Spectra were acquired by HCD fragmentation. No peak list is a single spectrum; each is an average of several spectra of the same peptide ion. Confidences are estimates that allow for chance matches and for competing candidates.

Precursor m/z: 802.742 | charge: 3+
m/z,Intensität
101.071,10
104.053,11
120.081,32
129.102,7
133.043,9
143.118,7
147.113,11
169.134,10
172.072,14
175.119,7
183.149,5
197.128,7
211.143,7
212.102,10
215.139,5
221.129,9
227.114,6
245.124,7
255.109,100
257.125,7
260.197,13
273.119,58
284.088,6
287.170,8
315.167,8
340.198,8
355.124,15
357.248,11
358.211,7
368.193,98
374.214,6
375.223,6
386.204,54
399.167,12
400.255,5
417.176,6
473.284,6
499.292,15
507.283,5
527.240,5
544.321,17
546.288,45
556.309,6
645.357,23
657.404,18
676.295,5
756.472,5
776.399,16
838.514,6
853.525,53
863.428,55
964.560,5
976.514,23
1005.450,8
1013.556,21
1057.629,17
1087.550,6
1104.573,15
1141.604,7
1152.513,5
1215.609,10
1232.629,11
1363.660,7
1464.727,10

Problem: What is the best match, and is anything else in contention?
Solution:
- TFGDNELLDFLQC(cam)PVLAVAQR (confidence 0.99)

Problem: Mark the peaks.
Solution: 853.525 = y8, 120.081 = imm(F), 1013.556 = y9, 657.404 = y6, 544.321 = y5, 101.071 = imm(Q), 221.129 = a2, 133.043 = imm(C(cam)), 1005.450 = b9, 1141.604 = y10, 175.119 = y1, 473.284 = y4, 374.214 = y3, 756.472 = y7, 507.283 = y9^2+, 1152.513 = b10

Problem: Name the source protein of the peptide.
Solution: Catabolite repressor/activator (cra, P0ACP1), residues 272 to 292.

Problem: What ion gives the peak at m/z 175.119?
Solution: The peak at m/z 175.119 is y1: the last residue (R), charge 1+.